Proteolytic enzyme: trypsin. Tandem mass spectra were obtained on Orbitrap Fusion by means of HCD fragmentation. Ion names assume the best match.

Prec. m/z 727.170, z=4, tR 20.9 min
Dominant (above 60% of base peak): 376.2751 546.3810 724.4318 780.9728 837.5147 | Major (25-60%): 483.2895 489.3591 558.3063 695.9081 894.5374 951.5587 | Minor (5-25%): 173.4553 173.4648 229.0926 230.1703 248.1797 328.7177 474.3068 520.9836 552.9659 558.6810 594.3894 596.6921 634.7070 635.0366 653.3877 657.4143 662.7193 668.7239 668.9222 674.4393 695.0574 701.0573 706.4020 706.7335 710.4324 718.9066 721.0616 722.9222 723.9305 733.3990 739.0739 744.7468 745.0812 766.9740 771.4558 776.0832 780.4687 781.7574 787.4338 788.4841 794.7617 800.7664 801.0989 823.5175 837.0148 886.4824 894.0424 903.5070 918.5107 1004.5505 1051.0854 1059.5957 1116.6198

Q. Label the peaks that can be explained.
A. NN internal 229.0926, whole tag 230.1703, y1 376.2751, b7^3 483.2895, y2 489.3591, b8^3 520.9836, y3 546.3810, b9^3 558.6810, b5^2 594.3894, b10^3 596.6921, b11^3 634.7070, b11^3 M+1 635.0366, y4-NH3 657.4143, y4 674.4393, b13^3 706.7335, b7^2 724.4318, b14^3 744.7468, b14^3 M+1 745.0812, y5-NH3 771.4558, b8^2 780.9728, b15^3 787.4338, y5 788.4841, b9^2 837.5147, y6-NH3 886.4824, b10^2 894.5374, y6 903.5070, b11^2 951.5587, y7 1004.5505, b13-NH3^2 1051.0854, b13^2 1059.5957, b14^2 1116.6198

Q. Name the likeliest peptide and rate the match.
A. [TMT6plex]-K[TMT6plex]K[TMT6plex]GGEMEILNNTDNQGIK[TMT6plex] (near certain)

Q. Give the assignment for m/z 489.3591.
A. Ion: y2. m/z: 489.3591. Corresponds to the last 2 residues (IK), charge 1+.

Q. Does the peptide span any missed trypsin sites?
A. 2 altogether: after K1 and K2.